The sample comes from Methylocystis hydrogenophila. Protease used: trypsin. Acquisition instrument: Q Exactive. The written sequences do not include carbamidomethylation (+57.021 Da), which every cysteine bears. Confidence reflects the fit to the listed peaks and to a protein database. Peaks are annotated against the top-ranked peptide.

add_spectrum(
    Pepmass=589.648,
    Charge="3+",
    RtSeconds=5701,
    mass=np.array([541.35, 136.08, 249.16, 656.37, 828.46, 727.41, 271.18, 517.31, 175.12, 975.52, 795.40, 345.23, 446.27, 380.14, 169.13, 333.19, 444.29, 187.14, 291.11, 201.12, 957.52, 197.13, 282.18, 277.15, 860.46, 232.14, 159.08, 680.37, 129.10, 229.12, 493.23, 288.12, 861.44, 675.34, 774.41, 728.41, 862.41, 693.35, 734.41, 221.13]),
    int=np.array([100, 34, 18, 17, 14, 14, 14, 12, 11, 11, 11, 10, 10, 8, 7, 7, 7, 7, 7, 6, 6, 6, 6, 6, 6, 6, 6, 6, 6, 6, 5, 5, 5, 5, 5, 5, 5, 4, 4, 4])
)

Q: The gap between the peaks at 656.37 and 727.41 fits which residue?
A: Between the peaks lies a gap of 71.04, matching alanine (A), for which the residue mass is 71.04.

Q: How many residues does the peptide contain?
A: 16 residues.

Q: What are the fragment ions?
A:
ion	m/z
imm Y	136.08
int(PV-CO)	169.13
y1	175.12
int(PV)	197.13
int(IS)	201.12
int(DI)	229.12
y2	232.14
a2	249.16
y5^2+	271.18
b2	277.15
int(TAD)	288.12
y3	345.23
int(YTD)	380.14
y4	444.29
b4	493.23
y5	541.35
y6	656.37
b6-H2O	675.34
b6	693.35
y7	727.41
b7-H2O	774.41
y8	828.46
y9-H2O	957.52
y9	975.52

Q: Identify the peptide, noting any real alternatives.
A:
1. IYTDISVFTADPVIGR | 0.99

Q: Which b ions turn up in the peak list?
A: b2, b4 and b6.